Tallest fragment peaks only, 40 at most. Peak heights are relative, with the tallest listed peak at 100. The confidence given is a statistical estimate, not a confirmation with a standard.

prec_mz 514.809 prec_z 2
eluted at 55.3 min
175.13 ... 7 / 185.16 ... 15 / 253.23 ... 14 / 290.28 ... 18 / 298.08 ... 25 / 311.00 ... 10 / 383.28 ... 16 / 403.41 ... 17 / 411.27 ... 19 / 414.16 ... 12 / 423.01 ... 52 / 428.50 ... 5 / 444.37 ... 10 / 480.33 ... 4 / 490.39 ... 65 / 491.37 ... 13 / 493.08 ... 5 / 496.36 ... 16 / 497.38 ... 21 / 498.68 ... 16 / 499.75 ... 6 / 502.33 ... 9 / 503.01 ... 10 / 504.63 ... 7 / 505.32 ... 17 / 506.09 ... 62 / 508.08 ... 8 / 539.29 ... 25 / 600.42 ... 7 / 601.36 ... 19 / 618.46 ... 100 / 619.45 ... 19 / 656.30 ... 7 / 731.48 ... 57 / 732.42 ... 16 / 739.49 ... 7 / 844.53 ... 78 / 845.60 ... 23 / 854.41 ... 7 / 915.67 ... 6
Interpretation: LALLQSIDR (secure)
Molecular formula: C45H81N13O14
Intensity explained: 77%
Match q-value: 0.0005
From protein: Oligopeptide transport system substrate-binding protein (SAMN02745229_00303, A0A1M5QH46)
Neutral mass: 1027.603 Da
Interpreted peaks: 175.13 [y1], 185.16 [b2], 290.28 [y2], 298.08 [b3], 403.41 [y3], 411.27 [b4], 423.01 [y7^2+], 490.39 [y4], 491.37 [y4 13C], 506.09 [precursor-H2O^2+], 539.29 [b5], 600.42 [y5-H2O], 601.36 [y5-NH3], 618.46 [y5], 619.45 [y5 13C], 731.48 [y6], 732.42 [y6 13C], 739.49 [b7], 844.53 [y7], 845.60 [y7 13C], 854.41 [b8], 915.67 [y8]

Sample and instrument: Pellets sonicated, supernatant proteins enriched with StrataClean beads; SDS-PAGE lanes cut and in-gel digested (pairwise pellets: S-Trap plus basic pH RP fractionation). C18 nanoLC 100 min gradient, CID on LTQ Orbitrap, Orbitrap Velos Pro or Orbitrap Elite. Protease: trypsin. The peptide ions were fragmented by CID. Fragment masses are of low resolution, good to about 0.5 m/z.